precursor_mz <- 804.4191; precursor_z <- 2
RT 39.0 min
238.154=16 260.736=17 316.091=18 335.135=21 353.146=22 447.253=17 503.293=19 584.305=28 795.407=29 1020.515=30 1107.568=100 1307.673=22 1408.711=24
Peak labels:
503.293  y4
1020.515  y8
1107.568  y9 +S
1307.673  y11 +SI
1408.711  y12 +T
795.407  precursor-H2O++
Peptide: QATSISSETK[Lactyl]NTLR
Probability: 0.40
Also possible: anything else, probability 0.60
Observed mass: 1606.824 Da

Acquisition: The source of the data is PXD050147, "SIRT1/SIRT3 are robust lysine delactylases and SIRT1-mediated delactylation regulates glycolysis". Sample source (organism): Homo sapiens. The sample: strain: HepG2; material: cells; health: hepatoblastoma; genotype: wild type; extract: lysine lactylation peptide enrichment (pan anti-Kla). Proteins were digested with trypsin. Instrument: Q Exactive HF, HCD.